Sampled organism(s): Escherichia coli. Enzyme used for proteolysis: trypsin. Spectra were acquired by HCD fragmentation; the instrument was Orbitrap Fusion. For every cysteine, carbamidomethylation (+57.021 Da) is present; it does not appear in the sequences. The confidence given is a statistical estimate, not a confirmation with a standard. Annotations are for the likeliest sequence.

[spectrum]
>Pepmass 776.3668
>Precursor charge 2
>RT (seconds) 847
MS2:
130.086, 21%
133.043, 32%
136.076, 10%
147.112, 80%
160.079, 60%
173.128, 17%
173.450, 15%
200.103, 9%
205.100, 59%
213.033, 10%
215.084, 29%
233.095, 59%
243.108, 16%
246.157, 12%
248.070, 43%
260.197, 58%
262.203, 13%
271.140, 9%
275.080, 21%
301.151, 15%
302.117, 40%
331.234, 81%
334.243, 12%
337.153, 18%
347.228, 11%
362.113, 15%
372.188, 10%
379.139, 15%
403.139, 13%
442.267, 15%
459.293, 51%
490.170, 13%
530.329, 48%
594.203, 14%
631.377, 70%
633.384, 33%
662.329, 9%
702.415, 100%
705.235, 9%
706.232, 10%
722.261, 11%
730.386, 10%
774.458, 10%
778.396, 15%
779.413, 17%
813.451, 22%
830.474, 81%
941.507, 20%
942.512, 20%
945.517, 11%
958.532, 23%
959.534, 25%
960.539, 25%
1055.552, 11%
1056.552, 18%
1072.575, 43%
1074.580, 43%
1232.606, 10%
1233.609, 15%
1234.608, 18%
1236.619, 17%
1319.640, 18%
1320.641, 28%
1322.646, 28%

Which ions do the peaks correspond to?
y1 at 147.11, y2 at 260.20, y3 at 331.23, y4 at 459.29, y5 at 530.33, y6 at 631.38, y7 at 702.42, y8 at 830.47, y9 at 958.53, y10 at 1072.58, y11 at 1232.61, y12 at 1319.64, b2 at 233.10, b5 at 594.20, b6 at 722.26, y1-NH3 at 130.09, y4-NH3 at 442.27, y8-NH3 at 813.45, y9-NH3 at 941.51, y10-NH3 at 1055.55, b2-H2O at 215.08, b3-H2O at 302.12, b6-NH3 at 705.24, a2 at 205.10, int QA at 200.10, int NQ at 243.11, int SC at 248.07, int AQA at 271.14, int CN at 275.08, int QAT at 301.15, int SCN at 362.11, int QATA at 372.19, int CNQ at 403.14, int SCNQ at 490.17, imm(C(cam)) at 133.04, y9-NH3 M+1 at 942.51, y9 M+1 at 959.53, y9 M+2 at 960.54, y11 M+1 at 1233.61, y11 M+2 at 1234.61, y12 M+1 at 1320.64

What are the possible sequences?
MTSCNQQATAQALK
Certainty: 99%

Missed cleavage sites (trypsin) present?
No, none.

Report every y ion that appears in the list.
y1, y2, y3, y4, y5, y6, y7, y8, y9, y10, y11 and y12.

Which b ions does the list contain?
b2, b5 and b6.

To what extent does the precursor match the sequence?
Using the theoretical m/z of 776.3663, one obtains an error of +0.6 ppm.